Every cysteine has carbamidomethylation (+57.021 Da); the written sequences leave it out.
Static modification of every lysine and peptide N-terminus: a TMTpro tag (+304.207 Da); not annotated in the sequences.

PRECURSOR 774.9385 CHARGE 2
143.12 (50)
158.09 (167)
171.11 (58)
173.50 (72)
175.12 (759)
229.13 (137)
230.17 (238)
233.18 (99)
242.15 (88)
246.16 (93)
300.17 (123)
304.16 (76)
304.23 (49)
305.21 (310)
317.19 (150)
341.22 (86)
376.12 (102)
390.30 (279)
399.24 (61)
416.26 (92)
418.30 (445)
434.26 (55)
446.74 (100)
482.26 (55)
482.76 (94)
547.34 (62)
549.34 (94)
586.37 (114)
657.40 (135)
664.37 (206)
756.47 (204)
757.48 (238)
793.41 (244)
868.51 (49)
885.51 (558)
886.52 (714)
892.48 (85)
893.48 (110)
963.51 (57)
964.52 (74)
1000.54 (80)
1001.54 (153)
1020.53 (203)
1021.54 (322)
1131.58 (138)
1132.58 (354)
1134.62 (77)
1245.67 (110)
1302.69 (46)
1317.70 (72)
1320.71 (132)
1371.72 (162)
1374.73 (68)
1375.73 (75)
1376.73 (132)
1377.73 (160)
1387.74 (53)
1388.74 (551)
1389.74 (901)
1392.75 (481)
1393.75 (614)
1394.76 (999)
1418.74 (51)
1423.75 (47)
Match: LMDEVAGIVAAR
Est. probability: 99%
Chemical formula: C61[13C]7H118N16[15N]2O20S; Error: -2.7 ppm; Share of listed intensity explained: 40%; Backbone bonds with an ion: 11 of 11; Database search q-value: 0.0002; Protein's organism: Rattus norvegicus; Observed mass: 1547.862 Da; Order not fixed by the main ion series: none
Assignments: 175.12 is y1 +R; 246.16 is y2 +A; 317.19 is y3 +A; 416.26 is y4 +V; 586.37 is y6 +GI; 657.40 is y7 +A; 756.47 is y8 +V; 885.51 is y9 +E; 1000.54 is y10 +D; 1131.58 is y11 +M; 418.30 is b1 +L; 549.34 is b2 +M; 664.37 is b3 +D; 793.41 is b4 +E; 892.48 is b5 +V; 963.51 is b6 +A; 1020.53 is b7 +G; 158.09 is y1-NH3; 229.13 is y2-NH3; 300.17 is y3-NH3; 399.24 is y4-NH3; 434.26 is y9-H2O^2+; 390.30 is a1; 242.15 is internal-AGI; 341.22 is internal-VAGI; 376.12 is internal-MDE; 305.21 is cleaved tag

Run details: Species sampled: Rattus norvegicus. Conditions of this sample: material: whole brain. The protease here was trypsin. Setup: Orbitrap Fusion, HCD.